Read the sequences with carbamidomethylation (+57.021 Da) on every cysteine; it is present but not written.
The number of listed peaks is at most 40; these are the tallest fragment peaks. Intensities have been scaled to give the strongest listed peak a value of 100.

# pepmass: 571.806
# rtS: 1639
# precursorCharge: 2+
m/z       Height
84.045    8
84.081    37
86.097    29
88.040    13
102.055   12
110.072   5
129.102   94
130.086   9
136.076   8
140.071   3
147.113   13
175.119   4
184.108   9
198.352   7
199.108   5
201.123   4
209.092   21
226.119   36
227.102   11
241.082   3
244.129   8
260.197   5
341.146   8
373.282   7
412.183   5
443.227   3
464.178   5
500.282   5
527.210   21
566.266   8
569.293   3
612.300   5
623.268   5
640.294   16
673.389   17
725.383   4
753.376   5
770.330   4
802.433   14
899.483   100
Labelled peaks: 147.113 y1 +K, 260.197 y2 +L, 373.282 y3 +L, 673.389 y6 +NAD, 802.433 y7 +E, 899.483 y8 +P, 244.129 b2 +DK, 770.330 b7, 129.102 y1-H2O, 130.086 y1-NH3, 226.119 b2-H2O, 227.102 b2-NH3, 88.040 a1, 341.146 internal PEN, 412.183 internal PENA, 527.210 internal PENAD, 640.294 internal PENADL, 84.045 immonium E-H2O, 84.081 immonium K-NH3, 86.097 immonium L/I, 102.055 immonium E
Top candidate: DKPENADLLK
Reliability: secure, 99%
Modifications: none
Molecular formula: C49H83N13O18
Theoretical neutral mass: 1141.5979 Da
Bond coverage: 6 of 9
Taxon: Schistosoma mansoni

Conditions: Taxon: Schistosoma mansoni. Experimental condition: material: esophageal fragment; time: adult, 45 days after mouse infection. The proteins were cleaved with trypsin.